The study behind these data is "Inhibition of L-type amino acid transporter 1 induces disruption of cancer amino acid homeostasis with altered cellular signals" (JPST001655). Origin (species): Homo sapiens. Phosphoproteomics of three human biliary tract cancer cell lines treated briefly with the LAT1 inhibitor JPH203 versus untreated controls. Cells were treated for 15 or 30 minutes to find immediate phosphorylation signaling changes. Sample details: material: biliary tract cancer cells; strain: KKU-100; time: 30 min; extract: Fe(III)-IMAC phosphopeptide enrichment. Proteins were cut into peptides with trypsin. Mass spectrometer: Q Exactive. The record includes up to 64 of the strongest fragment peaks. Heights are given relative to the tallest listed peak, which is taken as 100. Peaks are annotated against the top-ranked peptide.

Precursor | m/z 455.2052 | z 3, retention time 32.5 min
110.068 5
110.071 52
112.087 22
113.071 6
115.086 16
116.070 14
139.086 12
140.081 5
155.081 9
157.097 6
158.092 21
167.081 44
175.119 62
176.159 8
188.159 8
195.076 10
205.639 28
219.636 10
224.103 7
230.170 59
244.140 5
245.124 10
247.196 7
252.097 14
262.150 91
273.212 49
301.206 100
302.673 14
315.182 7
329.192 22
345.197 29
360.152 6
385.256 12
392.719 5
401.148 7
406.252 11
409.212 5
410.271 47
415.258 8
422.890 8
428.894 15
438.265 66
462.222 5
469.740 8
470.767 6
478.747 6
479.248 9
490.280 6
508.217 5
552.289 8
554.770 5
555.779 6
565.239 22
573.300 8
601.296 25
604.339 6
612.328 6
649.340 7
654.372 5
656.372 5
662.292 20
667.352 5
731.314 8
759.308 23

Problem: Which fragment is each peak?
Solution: y1 +R (175.119), y2 +S (262.150), y4 +MD (508.217), y5 +G (565.239), y6 +P (662.292), b1 +[TMT6plex]-A (301.206), b2 +H (438.265), b2 2+ (219.636), y1-NH3 (158.092), y2-H2O (244.140), y2-NH3 (245.124), y3-NH3 (360.152), y7-H3PO4 (731.314), b4-H3PO4 (604.339), b4-H3PO4 2+ (302.673), a1 (273.212), a2 (410.271), internal-PG (155.081), internal-PGMD (401.148), imm H (110.071), imm R-NH3 (112.087), tag ion (230.170)

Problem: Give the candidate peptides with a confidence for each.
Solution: [TMT6plex]-AHPS[Phospho]PGMDSR, 99%

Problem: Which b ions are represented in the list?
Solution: b1 and b2.